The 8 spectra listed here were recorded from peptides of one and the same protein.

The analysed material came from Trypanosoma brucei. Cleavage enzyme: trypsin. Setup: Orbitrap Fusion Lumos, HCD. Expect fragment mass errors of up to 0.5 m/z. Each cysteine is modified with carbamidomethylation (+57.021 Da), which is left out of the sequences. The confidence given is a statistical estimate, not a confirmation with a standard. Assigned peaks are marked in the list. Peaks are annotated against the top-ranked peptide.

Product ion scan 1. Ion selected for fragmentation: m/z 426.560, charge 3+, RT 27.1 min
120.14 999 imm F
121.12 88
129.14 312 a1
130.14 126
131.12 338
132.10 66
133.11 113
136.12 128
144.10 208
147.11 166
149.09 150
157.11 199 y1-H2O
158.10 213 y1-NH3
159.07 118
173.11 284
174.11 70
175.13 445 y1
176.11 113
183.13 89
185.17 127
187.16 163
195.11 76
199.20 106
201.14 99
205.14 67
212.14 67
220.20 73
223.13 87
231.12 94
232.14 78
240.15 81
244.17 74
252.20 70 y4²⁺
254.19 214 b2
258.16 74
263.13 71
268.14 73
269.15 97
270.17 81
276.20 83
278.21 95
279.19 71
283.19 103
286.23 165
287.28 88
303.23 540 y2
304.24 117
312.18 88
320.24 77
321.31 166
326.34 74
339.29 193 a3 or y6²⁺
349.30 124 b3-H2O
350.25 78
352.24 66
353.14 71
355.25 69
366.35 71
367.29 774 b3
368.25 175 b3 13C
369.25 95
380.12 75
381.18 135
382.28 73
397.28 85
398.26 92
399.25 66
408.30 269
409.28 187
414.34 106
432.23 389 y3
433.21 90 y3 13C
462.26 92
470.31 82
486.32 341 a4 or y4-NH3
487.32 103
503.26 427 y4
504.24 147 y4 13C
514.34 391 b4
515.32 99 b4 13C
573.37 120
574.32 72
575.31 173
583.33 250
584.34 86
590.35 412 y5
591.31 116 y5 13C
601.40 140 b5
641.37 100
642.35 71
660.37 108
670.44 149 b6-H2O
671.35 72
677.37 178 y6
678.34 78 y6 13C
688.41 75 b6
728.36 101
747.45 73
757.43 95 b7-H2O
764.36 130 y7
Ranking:
  RPIFSSSAEQR	high

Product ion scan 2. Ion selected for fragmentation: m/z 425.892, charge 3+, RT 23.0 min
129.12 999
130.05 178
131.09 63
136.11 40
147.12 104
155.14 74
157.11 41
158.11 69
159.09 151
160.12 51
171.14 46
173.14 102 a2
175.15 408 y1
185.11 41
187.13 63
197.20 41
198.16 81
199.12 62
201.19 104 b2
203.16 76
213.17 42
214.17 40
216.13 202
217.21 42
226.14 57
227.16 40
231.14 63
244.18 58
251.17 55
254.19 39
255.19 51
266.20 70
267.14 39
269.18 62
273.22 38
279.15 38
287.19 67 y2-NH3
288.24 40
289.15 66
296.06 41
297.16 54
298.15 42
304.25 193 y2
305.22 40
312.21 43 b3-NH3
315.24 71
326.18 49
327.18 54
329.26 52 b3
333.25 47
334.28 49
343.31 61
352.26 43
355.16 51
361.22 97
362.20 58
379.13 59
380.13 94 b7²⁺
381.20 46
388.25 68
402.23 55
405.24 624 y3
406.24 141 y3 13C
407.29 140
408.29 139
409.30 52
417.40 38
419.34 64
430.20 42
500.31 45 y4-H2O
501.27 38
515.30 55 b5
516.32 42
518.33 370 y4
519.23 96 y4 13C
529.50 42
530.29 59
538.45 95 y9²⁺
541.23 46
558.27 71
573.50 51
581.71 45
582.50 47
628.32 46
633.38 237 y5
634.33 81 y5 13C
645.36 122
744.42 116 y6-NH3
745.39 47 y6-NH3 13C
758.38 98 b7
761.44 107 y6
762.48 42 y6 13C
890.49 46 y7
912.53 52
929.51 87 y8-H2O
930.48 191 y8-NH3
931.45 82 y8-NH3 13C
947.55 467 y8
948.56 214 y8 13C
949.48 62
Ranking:
  LSKGEQDLTER	high

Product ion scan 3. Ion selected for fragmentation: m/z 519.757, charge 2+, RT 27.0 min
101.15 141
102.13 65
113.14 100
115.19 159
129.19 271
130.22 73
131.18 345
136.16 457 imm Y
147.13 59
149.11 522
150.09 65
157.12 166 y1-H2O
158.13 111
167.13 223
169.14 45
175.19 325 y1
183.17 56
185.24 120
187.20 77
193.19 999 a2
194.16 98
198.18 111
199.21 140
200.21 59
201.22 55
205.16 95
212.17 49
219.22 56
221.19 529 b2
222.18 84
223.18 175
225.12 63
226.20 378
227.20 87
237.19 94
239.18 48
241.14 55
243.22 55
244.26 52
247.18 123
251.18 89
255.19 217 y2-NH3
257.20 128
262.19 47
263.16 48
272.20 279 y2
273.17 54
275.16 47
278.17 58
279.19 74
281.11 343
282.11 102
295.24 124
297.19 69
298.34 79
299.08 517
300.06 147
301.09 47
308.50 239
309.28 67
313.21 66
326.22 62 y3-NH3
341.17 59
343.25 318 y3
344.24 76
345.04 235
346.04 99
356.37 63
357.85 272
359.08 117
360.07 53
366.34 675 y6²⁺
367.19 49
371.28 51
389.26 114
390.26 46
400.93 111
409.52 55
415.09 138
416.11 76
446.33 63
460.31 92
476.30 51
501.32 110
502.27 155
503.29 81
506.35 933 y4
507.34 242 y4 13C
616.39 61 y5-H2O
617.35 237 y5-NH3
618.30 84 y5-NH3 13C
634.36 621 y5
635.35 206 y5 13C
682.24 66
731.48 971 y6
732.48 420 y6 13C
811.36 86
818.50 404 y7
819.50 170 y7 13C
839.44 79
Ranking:
  GYSPQYAPR	high

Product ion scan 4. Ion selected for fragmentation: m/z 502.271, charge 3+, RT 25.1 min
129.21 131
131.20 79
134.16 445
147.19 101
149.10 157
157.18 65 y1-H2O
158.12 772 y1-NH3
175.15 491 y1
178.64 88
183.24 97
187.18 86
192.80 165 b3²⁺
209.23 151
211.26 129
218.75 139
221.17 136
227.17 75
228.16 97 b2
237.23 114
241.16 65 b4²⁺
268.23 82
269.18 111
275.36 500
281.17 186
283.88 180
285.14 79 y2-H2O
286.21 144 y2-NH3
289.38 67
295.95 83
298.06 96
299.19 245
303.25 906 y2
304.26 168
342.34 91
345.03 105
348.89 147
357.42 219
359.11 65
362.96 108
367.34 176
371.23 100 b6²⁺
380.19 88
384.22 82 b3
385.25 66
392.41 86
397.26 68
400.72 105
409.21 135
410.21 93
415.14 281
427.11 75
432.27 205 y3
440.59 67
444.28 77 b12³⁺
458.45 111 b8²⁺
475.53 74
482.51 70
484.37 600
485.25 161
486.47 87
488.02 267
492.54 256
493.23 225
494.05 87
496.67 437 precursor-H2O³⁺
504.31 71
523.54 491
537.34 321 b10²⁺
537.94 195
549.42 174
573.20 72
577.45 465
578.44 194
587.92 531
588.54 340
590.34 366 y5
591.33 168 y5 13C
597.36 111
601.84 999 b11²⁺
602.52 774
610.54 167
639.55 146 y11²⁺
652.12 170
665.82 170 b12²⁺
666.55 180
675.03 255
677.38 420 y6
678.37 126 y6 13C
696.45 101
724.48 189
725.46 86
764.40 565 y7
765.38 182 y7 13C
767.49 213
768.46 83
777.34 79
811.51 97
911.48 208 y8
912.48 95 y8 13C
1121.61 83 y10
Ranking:
  ARRPIFSSSAEQR	high

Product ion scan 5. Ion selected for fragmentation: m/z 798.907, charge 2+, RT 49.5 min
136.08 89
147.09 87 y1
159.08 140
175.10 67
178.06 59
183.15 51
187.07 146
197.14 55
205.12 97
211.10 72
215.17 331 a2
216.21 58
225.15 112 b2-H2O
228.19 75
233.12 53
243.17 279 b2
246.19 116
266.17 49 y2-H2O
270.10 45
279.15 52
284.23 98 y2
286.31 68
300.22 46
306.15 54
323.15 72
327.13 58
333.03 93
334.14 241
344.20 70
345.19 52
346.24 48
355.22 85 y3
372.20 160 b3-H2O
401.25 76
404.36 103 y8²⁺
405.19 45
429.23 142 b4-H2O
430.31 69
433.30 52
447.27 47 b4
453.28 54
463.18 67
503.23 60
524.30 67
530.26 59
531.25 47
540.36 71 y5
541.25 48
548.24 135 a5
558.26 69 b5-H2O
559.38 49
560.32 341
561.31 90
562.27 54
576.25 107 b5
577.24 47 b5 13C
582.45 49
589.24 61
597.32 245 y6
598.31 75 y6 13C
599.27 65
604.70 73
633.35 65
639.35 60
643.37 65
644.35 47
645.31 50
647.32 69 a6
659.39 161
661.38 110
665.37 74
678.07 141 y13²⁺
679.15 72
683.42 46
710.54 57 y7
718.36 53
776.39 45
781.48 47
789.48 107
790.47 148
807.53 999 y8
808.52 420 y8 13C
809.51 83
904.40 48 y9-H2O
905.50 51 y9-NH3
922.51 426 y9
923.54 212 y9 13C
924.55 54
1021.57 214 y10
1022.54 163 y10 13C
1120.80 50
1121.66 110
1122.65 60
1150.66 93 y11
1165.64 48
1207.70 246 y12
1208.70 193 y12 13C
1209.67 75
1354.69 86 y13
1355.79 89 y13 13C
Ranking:
  ELFGEVDPLGGQAHK	high

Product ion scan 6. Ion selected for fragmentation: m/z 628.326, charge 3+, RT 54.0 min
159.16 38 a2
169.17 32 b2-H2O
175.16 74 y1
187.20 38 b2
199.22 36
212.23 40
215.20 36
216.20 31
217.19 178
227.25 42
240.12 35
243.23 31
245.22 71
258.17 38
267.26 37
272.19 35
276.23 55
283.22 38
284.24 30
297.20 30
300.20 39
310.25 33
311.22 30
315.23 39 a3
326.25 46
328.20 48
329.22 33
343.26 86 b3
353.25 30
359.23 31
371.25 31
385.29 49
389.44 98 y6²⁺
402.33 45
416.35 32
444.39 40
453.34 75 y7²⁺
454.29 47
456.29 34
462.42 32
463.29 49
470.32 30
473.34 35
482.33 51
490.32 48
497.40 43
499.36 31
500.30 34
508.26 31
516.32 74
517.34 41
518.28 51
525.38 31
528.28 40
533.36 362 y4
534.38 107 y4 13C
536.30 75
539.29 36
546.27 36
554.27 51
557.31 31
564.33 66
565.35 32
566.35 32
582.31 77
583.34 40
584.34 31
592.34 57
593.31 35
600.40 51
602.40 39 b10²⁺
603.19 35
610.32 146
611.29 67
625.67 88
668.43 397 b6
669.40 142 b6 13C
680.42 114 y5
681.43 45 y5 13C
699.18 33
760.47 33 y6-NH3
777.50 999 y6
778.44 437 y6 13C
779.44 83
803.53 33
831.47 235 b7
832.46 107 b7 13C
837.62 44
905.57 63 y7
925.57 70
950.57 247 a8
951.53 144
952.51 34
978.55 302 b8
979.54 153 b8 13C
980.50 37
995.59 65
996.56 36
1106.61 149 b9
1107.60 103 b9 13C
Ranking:
  GERPLDYFKPFPNFR	high

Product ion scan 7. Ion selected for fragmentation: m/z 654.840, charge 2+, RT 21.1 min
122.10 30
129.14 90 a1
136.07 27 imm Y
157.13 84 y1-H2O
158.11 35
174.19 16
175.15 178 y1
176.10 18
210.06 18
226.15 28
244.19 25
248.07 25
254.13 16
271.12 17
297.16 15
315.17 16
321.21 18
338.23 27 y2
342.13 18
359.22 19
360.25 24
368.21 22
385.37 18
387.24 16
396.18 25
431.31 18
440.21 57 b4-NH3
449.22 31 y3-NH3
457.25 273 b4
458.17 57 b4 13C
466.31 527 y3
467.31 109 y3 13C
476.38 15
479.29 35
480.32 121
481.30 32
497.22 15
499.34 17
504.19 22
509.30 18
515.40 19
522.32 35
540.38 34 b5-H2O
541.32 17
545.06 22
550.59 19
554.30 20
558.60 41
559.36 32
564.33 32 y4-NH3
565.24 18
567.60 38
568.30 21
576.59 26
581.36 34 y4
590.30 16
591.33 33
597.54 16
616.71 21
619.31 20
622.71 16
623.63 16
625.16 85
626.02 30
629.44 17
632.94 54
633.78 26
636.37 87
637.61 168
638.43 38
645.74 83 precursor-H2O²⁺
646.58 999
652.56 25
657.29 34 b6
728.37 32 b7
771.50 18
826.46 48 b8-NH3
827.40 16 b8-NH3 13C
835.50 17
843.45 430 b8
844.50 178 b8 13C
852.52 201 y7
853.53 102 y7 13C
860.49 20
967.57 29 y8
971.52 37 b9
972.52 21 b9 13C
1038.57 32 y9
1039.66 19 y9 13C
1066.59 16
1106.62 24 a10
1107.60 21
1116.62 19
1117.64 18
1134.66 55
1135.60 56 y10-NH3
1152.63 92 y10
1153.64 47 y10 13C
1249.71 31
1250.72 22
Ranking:
  RNADTVADKYR	high

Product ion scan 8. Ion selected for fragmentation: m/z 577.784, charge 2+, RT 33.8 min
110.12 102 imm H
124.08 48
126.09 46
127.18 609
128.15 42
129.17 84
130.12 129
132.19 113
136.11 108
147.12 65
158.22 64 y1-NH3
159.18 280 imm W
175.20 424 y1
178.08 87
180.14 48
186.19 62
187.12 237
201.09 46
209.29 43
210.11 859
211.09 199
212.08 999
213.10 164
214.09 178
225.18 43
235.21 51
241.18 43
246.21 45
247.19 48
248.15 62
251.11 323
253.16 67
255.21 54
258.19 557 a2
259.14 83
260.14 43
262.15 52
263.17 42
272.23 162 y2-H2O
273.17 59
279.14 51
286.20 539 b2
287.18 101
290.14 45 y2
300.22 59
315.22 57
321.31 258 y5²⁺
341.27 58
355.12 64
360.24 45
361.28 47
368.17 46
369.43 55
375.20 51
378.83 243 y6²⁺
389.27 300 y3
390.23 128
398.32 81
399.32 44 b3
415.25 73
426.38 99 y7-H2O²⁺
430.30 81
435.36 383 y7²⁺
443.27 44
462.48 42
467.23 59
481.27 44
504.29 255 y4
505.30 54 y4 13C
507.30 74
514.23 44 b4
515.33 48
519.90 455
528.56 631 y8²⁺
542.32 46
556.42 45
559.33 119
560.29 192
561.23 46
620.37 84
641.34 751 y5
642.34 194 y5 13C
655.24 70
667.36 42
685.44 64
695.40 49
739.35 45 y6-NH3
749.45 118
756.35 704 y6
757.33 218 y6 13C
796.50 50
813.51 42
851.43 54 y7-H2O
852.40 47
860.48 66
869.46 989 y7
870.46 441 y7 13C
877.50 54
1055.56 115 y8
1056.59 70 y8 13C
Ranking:
  VWLDHDVDR	high

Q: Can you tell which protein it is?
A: Uncharacterized protein (30M24.380, Q586P5).

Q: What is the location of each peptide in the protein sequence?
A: ELFGEVDPLGGQAHK (79-93), GYSPQYAPR (102-110), VWLDHDVDR (137-145), LSKGEQDLTER (456-466), GERPLDYFKPFPNFR (491-505), ARRPIFSSSAEQR (880-892), RPIFSSSAEQR (882-892), RNADTVADKYR (990-1000).

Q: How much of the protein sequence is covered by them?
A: Of 1181 residues, they cover 83 (7%).